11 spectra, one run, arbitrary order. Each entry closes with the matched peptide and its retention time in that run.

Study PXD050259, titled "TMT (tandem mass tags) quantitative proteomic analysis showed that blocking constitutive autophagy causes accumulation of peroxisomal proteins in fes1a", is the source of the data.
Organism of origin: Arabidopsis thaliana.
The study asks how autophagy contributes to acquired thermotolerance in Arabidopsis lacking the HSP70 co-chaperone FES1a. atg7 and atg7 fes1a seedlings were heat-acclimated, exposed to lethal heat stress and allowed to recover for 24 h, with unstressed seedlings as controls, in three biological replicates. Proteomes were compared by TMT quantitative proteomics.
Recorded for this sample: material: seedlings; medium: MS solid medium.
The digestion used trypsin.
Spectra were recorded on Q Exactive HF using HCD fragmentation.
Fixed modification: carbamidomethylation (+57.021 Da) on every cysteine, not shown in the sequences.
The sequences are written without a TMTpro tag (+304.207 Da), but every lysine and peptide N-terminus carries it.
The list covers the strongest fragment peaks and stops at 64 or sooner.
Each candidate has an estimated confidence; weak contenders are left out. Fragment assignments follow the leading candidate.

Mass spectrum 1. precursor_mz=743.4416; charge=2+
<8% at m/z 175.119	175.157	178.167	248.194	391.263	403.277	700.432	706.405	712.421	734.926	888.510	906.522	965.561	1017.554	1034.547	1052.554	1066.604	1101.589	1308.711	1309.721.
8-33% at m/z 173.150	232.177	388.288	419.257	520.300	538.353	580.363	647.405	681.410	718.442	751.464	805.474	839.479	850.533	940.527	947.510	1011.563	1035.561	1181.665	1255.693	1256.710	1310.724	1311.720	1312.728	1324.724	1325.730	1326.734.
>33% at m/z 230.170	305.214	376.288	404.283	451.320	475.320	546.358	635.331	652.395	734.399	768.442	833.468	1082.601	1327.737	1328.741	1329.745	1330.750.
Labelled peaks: 451.320: y1, 580.363: y2, 681.410: y3, 768.442: y4, 839.479: y5, 940.527: y6, 1011.563: y7, 1082.601: y8, 404.283: b1, 475.320: b2, 546.358: b3, 647.405: b4, 718.442: b5, 805.474: b6, 906.522: b7, 1035.561: b8, 700.432: b5-H2O, 888.510: b7-H2O, 1017.554: b8-H2O, 376.288: a1, 734.926: parent-NH3++, 305.214: intact tag
Candidates:
  VAATASTEK [firm, 99%]
Eluted at 30.1 min

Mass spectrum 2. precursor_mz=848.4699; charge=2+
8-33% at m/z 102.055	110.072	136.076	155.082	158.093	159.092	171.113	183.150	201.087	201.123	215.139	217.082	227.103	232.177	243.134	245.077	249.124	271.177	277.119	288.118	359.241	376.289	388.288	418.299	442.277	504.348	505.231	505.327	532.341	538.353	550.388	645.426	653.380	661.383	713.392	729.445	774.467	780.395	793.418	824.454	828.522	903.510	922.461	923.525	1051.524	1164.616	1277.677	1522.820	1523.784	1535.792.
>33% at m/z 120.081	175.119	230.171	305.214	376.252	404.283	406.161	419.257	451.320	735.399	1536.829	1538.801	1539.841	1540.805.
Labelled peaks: 175.119: y1, 359.241: y3, 793.418: y7, 922.461: y8, 1277.677: y11, 419.257: b1, 532.341: b2, 645.426: b3, 774.467: b4, 903.510: b5, 158.093: y1-NH3, 271.177: y2-NH3, 504.348: a2, 288.118: int ASE, 406.161: int EEF, 102.055: imm(E), 120.081: imm(F), 305.214: intact tag
Candidates:
  NIIEEFASEALR [firm, 99%]
Eluted at 80.7 min

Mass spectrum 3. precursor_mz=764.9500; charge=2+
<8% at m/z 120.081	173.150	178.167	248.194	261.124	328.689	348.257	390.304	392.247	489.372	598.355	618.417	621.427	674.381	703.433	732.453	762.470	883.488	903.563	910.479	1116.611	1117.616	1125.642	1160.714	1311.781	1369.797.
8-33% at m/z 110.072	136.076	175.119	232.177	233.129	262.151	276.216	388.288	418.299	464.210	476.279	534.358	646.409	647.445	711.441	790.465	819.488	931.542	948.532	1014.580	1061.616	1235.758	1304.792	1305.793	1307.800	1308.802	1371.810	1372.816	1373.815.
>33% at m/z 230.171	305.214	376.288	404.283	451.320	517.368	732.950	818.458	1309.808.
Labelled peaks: 451.320: y1, 598.355: y2, 711.441: y3, 883.488: y5, 404.283: b1, 517.368: b2, 646.409: b3, 703.433: b4, 818.458: b5, 931.542: b6, 534.358: y2-CH4SO, 647.445: y3-CH4SO, 762.470: y4-CH4SO, 819.488: y5-CH4SO, 948.532: y6-CH4SO, 1061.616: y7-CH4SO, 1014.580: b7-CH4SO, 376.288: a1, 489.372: a2, 618.417: a3, 790.465: a5, 732.950: parent-CH4SO++, 305.214: intact tag
Candidates:
  VIEGDLM[Oxidation]K [good, 95%]
Eluted at 54.0 min

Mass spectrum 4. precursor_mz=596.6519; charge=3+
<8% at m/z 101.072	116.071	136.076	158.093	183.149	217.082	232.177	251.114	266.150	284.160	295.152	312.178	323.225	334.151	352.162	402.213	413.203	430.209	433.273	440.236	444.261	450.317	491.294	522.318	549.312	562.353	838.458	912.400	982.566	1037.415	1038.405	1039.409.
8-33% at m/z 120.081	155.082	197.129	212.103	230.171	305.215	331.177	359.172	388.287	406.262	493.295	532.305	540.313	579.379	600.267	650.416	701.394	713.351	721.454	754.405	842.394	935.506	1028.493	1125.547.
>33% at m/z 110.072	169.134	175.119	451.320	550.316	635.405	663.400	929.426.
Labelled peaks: 175.119: y1, 312.178: y2, 440.236: y3, 600.267: y4, 713.351: y5, 842.394: y6, 929.426: y7, 1028.493: y8, 1125.547: y9, 406.262: b1, 493.295: b2, 550.316: b3, 663.400: b4, 158.093: y1-NH3, 295.152: y2-NH3, 912.400: y7-NH3, 532.305: b3-H2O, 522.318: a3, 635.405: a4, 169.134: int PV-CO, 197.129: int PV, 217.082: int SE, 266.150: int PVS-H2O, 284.160: int PVS, 413.203: int PVSE, 101.072: imm(Q), 110.072: imm(H), 305.215: intact tag
Candidates:
  TSGIPVSEICQHR [firm, 99%]
Eluted at 41.1 min

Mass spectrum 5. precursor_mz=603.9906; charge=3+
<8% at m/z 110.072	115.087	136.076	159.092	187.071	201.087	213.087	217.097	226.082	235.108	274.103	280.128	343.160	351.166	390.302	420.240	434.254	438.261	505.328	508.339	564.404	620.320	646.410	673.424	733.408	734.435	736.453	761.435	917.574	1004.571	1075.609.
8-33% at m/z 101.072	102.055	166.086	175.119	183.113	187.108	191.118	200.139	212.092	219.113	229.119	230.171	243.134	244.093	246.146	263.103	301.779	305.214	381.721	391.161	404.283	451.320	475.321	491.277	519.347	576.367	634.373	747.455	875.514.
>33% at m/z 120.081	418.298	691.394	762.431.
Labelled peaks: 246.146: y2, 418.298: b1, 519.347: b2, 576.367: b3, 691.394: b4, 762.431: b5, 875.514: b6, 1004.571: b7, 1075.609: b8, 229.119: y2-NH3, 390.302: a1, 734.435: a5, 187.071: int DA, 191.118: int AF-CO, 201.087: int EA, 219.113: int AF, 235.108: int FD-CO, 243.134: int LE, 244.093: int DQ, 263.103: int FD, 274.103: int TGD, 343.160: int DQV, 391.161: int FDQ, 101.072: imm(Q), 102.055: imm(E), 120.081: imm(F), 305.214: intact tag
Candidates:
  LTGDALEAFDQVNI [firm, 99%]
Eluted at 80.0 min

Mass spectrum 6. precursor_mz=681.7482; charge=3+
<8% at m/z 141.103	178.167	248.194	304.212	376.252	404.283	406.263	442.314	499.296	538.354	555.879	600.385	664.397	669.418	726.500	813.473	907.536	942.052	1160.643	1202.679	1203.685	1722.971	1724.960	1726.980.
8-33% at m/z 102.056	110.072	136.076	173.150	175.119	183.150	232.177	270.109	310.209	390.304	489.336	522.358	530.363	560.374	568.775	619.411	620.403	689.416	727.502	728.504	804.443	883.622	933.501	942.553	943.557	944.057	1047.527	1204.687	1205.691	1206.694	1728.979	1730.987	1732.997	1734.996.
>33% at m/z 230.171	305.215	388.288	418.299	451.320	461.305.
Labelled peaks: 451.320: y1, 883.622: y2, 442.314: y2++, 555.879: y4++, 620.403: y5++, 813.473: y9++, 418.299: b1, 489.336: b2, 560.374: b3, 689.416: b4, 804.443: b5, 1047.527: b7, 390.304: a1, 102.056: imm(E), 305.215: intact tag
Candidates:
  LAAEDENIKK [firm, 99%]
Eluted at 46.3 min

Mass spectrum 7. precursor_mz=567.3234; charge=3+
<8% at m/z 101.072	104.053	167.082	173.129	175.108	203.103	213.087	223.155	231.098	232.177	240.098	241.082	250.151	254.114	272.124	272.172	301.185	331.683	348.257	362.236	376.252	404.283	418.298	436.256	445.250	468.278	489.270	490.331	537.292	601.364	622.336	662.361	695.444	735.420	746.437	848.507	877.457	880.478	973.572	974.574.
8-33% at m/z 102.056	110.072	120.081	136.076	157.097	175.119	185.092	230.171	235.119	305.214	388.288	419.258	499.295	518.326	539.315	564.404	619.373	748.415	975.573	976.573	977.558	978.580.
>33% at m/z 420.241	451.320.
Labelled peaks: 451.320: y1, 564.404: y2, 695.444: y3, 362.236: b1, 419.258: b2, 518.326: b3, 619.373: b4, 748.415: b5, 877.457: b6, 601.364: b4-H2O, 490.331: a3, 101.072: imm(Q), 102.056: imm(E), 104.053: imm(M), 305.214: intact tag
Candidates:
  GGVTEEQMLK [firm, 99%]
Eluted at 50.8 min

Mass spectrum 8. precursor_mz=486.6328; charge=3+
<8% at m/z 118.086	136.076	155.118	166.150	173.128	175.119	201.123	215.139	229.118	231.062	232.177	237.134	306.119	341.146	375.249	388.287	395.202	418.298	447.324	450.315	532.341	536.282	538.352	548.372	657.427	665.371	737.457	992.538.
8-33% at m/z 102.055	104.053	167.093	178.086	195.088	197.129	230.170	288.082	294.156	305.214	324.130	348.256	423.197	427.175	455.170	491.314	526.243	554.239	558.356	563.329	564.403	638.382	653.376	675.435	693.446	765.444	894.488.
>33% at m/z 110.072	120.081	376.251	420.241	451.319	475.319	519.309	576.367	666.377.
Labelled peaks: 451.319: y1, 564.403: y2, 693.446: y3, 420.241: b1, 519.309: b2, 666.377: b3, 765.444: b4, 894.488: b5, 675.435: y3-H2O, 491.314: a2, 638.382: a3, 201.123: int VE-CO, 229.118: int VE, 102.055: imm(E), 120.081: imm(F), 305.214: intact tag
Candidates:
  DVFVEIK [firm, 99%]
Eluted at 72.2 min

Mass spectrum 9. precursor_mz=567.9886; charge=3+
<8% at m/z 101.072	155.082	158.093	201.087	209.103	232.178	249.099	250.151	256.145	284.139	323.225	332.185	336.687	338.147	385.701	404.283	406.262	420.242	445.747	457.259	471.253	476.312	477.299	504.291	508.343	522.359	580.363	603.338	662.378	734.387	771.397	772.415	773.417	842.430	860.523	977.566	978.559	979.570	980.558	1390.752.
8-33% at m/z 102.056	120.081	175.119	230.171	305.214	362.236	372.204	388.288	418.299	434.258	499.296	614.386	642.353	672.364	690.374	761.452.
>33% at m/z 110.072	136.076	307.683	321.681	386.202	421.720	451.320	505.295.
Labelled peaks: 451.320: y1, 614.386: y2, 761.452: y3, 860.523: y4, 434.258: b1, 505.295: b2, 642.353: b3, 321.681: b3++, 771.397: b4, 386.202: b4++, 842.430: b5, 421.720: b5++, 471.253: b6++, 406.262: a1, 477.299: a2, 201.087: int EA, 209.103: int AH, 338.147: int AHE, 102.056: imm(E), 110.072: imm(H), 120.081: imm(F), 136.076: imm(Y), 305.214: intact tag
Candidates:
  EAHEAVFYK [firm, 99%]
Eluted at 44.4 min

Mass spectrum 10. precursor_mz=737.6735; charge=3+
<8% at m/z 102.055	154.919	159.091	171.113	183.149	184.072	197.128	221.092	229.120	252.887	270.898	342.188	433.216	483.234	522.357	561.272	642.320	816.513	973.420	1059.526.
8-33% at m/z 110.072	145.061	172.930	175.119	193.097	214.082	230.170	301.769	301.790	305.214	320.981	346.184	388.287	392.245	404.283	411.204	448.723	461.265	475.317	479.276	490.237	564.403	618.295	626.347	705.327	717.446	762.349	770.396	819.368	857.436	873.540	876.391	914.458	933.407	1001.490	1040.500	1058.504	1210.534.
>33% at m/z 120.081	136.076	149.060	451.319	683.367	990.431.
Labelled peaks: 175.119: y1, 346.184: y3, 433.216: y4, 490.237: y5, 561.272: y6, 618.295: y7, 705.327: y8, 762.349: y9, 819.368: y10, 876.391: y11, 933.407: y12, 990.431: y13, 1210.534: y15, 392.245: b1, 479.276: b2, 626.347: b3, 683.367: b4, 770.396: b5, 857.436: b6, 914.458: b7, 1001.490: b8, 1058.504: b9, 973.420: y13-NH3, 461.265: b2-H2O, 1040.500: b9-H2O, 145.061: int GS, 193.097: int GY-CO, 221.092: int GY, 120.081: imm(F), 136.076: imm(Y), 305.214: intact tag
Candidates:
  SSFGSSGSGYGGGGGSGAGSGNR [firm, 99%]
Eluted at 83.8 min

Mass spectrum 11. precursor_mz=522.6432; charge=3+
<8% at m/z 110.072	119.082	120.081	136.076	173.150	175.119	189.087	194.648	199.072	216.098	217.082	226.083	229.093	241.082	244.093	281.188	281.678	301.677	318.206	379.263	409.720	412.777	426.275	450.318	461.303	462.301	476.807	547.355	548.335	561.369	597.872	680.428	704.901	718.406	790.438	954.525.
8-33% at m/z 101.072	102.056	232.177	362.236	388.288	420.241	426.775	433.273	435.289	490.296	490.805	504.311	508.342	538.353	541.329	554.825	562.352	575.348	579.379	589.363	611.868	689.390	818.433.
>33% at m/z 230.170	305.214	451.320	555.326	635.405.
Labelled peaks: 451.320: y1, 538.353: y2, 635.405: y3, 318.206: y3++, 433.273: b1, 504.311: b2, 575.348: b3, 689.390: b4, 818.433: b5, 547.355: a3, 790.438: a5, 101.072: imm(Q), 102.056: imm(E), 305.214: intact tag
Candidates:
  QAANEIPSK [firm, 99%]
Eluted at 37.4 min